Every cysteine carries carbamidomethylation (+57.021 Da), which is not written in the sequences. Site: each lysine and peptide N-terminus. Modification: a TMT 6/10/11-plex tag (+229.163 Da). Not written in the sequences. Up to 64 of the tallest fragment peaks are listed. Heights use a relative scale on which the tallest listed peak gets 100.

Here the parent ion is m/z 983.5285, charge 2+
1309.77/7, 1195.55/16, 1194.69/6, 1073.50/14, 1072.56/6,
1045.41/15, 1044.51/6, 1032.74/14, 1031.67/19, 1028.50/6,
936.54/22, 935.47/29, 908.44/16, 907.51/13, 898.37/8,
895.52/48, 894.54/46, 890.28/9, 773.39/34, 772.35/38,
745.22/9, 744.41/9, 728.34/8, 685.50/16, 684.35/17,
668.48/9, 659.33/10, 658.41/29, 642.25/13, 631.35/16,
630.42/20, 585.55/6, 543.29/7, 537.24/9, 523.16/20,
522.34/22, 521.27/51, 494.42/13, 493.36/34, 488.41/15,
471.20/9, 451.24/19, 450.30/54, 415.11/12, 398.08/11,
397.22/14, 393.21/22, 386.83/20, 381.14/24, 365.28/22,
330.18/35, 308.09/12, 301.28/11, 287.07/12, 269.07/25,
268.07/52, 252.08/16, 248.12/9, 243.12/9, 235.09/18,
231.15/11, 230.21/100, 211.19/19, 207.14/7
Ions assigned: 488.41 [y4], 684.35 [y6], 894.54 [y8], 1031.67 [y9], 1194.69 [y10], 393.21 [b1], 450.30 [b2], 521.27 [b3], 658.41 [b4], 772.35 [b5], 935.47 [b6], 1072.56 [b7], 585.55 [b8(2+)], 287.07 [y2-NH3], 471.20 [y4-NH3], 365.28 [a1], 493.36 [a3], 630.42 [a4], 744.41 [a5], 907.51 [a6], 1044.51 [a7], 451.24 [b2+i], 522.34 [b3+i], 659.33 [b4+i], 936.54 [b6+i], 1032.74 [y9+i]
Plausible peptides: {"YGAHNYHPLPVALER": "very high"}
PTMs: only the fixed ones
Monoisotopic mass: 1965.0424 Da
Matched intensity: 44%
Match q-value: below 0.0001
Protein match: Ornithine aminotransferase, mitochondrial (Oat, P29758)
Protein positions: 50-64
Precursor neutral mass: 1965.042 Da
Residues whose order the peaks leave open: P10-V11, A12-R15

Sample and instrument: The biological material was derived from Mus musculus. Mice were treated with chemotherapy (doxorubicin, cyclophosphamide and paclitaxel) to relate intestinal inflammation, gut microbiome changes and cognitive changes. Proteins were quantified in one TMT multiplex combining treated and control samples, split into basic-pH super-fractions. Digestion was done with trypsin. The peptides were measured on Orbitrap Eclipse. Fragment m/z values are accurate only to about 0.5.